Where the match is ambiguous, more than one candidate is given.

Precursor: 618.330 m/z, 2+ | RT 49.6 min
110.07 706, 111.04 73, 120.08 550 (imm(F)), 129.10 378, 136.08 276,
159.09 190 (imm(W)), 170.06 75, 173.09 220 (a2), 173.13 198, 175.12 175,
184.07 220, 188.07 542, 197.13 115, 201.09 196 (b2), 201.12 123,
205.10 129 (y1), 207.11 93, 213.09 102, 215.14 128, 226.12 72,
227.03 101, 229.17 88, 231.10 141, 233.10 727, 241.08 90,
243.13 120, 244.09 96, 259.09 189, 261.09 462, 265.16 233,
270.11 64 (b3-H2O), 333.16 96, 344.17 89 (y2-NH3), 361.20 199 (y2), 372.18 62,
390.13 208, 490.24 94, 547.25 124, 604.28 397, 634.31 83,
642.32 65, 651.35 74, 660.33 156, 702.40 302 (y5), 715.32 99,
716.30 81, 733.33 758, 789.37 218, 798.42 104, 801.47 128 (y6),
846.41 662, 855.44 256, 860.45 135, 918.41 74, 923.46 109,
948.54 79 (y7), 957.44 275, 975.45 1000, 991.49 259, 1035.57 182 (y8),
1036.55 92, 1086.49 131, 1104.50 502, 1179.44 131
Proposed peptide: AESFVNVKRW [99%]
Theoretical neutral mass: 1234.6459 Da | Bonds covered: 6 of 9 | Source protein: Ras-related protein Rab-35 (RAB35, Q15286) | Position in protein: 93-102 | Measured neutral mass: 1234.645 Da
Likely also present: MEELENERW (2+, m/z 618.27): b2 261.09, b3 390.13, y3 490.24, y4 604.28, y5 733.33, y6 846.41, y7 975.45, y8 1104.50

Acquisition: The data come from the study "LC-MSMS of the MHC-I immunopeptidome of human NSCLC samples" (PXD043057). Sample from Homo sapiens. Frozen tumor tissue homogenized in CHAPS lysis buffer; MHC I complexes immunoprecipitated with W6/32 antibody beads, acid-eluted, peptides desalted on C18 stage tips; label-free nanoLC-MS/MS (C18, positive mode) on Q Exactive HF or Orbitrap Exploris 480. Conditions of this sample: material: lung tumor tissue; clinical group: non-small cell lung carcinoma; extract: MHC class I immunoprecipitation (W6/32), eluted peptides. No digest: the peptides were measured without adding a protease.